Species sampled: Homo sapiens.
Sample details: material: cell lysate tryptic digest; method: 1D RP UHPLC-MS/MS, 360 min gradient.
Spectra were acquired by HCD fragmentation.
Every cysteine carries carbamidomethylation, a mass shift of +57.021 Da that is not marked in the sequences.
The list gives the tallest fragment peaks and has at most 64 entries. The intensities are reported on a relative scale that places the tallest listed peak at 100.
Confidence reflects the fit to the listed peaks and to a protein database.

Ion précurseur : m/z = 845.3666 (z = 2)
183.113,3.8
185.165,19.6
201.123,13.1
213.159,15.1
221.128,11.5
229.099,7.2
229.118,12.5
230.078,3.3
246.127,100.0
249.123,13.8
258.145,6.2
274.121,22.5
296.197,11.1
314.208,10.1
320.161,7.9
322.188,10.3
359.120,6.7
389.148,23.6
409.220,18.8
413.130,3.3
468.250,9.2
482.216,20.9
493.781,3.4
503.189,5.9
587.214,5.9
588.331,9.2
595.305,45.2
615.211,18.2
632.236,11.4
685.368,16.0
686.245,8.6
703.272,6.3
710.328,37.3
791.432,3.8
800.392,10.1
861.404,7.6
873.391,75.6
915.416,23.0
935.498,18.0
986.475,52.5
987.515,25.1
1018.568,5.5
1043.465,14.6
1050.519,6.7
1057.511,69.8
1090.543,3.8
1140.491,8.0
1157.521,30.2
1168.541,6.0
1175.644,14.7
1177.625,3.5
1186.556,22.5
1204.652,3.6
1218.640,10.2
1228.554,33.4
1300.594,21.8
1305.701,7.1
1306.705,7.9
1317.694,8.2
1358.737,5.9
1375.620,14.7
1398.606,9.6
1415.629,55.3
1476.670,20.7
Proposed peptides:
  CIDNEALYDICFR selected as M+1 | 0.90
Mods: only the fixed ones; Elemental formula: C72H109N19O24S2; Intensity explained: 59%; Cleavages seen: 10 of 12; Precursor neutral mass: 1688.719 Da (M+1 peak); Order not shown by the fragments: C1-I2, F12-R13
Fragment annotation: y2 +FR = 322.19, y3 +C = 482.22, y4 +I = 595.31, y5 +D = 710.33, y6 +Y = 873.39, y7 +L = 986.48, y8 +A = 1057.51, y9 +E = 1186.56, y10 +N = 1300.59, y11 +D = 1415.63, b2 +CI = 274.12, b3 +D = 389.15, b4 +N = 503.19, b5 +E = 632.24, b6 +A = 703.27, y9-H2O = 1168.54, y11-NH3 = 1398.61, b5-NH3 = 615.21, b6-NH3 = 686.25, a2 = 246.13, int(ID-CO) = 201.12, int(ID) = 229.12, int(DN) = 230.08, int(DNE) = 359.12